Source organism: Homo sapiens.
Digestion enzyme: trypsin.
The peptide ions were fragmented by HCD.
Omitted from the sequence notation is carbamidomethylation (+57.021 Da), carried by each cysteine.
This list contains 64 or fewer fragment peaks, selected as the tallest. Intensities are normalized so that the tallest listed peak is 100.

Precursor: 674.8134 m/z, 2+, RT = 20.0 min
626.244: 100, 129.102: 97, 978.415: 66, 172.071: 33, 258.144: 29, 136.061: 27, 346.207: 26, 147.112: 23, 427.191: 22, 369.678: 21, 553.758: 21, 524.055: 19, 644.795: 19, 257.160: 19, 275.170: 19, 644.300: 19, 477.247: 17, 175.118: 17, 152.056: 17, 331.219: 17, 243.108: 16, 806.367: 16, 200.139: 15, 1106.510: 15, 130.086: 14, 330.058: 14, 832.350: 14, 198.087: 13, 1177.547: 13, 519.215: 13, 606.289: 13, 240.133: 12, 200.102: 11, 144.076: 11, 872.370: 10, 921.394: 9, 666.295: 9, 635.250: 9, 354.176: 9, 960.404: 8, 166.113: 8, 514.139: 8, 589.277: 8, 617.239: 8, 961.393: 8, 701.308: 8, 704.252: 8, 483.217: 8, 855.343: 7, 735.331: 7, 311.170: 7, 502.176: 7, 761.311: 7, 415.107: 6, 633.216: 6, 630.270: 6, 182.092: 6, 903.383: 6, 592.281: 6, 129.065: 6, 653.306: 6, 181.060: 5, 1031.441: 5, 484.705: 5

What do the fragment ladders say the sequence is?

The precursor at m/z 674.8134, charge 2+, has a neutral mass of 1347.612 Da.

Take water plus a proton (19.018) as the start and read the y series from the C-terminus:
y1 147.112: +128.094 = K
y2 275.170: +128.058 = Q
y3 346.207: +71.037 = A
y4 477.247: +131.040 = M
y5 606.289: +129.042 = E
y6 735.331: +129.042 = E
y7 806.367: +71.036 = A
y8 921.394: +115.027 = D
y9 978.415: +57.021 = G
y10 1106.510: +128.095 = K
y11 1177.547: +71.037 = A
Beyond the last y ion, up to the whole peptide (MH+): 171.07 = maybe G + N; order not shown

b-ion ladder, read starting at the N-terminus, from a single proton (1.007):
b 172.071: +171.064 = maybe G + N; order not shown
b 243.108: +71.037 = A
b 872.370: +629.262 = a gap, not read here

The steps fix [171.064]AKGDAEEMAQK, where a mass stands for residues that they leave open.

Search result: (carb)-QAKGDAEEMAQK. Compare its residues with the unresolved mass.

(carb)-Q weighs 171.064, for the gap of 171.064.
Peptide mass: 1347.609 Da (calculated).

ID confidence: 99%
Fragment matches: 129.102 (y1-H2O); 978.415 (y9); 172.071 (b1); 258.144 (y2-NH3); 346.207 (y3); 147.112 (y1); 553.758 (y10++); 257.160 (y2-H2O); 275.170 (y2); 477.247 (y4); 243.108 (b2); 806.367 (y7); 1106.510 (y10); 130.086 (y1-NH3); 1177.547 (y11); 606.289 (y5); 144.076 (a1); 872.370 (b8); 921.394 (y8); 666.295 (precursor-NH3++); 354.176 (b3-NH3); 960.404 (y9-H2O); 589.277 (y11++); 961.393 (y9-NH3); 855.343 (b8-NH3); 735.331 (y6); 903.383 (y8-H2O)